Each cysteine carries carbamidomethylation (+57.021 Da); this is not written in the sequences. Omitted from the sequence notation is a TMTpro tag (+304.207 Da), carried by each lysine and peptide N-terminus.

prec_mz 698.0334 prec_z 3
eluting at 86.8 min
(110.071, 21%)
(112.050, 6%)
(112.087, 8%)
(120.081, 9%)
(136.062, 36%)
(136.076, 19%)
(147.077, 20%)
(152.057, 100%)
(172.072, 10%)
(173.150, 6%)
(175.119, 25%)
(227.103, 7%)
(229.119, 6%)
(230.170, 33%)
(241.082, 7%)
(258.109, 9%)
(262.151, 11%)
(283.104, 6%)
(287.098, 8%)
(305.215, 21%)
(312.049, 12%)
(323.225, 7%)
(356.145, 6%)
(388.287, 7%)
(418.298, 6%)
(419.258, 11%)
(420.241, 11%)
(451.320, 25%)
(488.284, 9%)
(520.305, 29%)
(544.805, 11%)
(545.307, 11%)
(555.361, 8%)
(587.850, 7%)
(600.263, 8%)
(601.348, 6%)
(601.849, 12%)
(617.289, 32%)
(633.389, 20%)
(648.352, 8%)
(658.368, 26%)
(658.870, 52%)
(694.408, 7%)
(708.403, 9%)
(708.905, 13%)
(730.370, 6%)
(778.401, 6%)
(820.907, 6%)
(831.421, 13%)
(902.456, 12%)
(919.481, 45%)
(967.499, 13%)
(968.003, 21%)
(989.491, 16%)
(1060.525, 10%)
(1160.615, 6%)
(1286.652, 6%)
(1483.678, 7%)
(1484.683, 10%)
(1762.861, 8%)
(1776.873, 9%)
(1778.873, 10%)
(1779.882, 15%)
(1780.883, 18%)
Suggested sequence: NTLNGDLASATIPEESR, probability 99%
Mods: only the fixed ones; Error: +0.7 ppm; Intensity explained: 29%; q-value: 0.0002; Organism: Homo sapiens; Measured neutral mass: 2091.078 Da; Residues whose order the peaks leave open: N4-D6, P13-E15
Peak identities:
mz,ion
175.119,y1
262.151,y2
617.289,y5
730.370,y6
831.421,y7
902.456,y8
989.491,y9
1060.525,y10
419.258,b1
520.305,b2
633.389,b3
919.481,b6
600.263,y5-NH3
287.098,internal NGD
356.145,internal PEE
112.087,Imm-R-NH3
305.215,intact tag

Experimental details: Organism of origin: Homo sapiens. Protease for the digest: trypsin. Peptides were fragmented with HCD and the spectra were recorded on Orbitrap Exploris 480.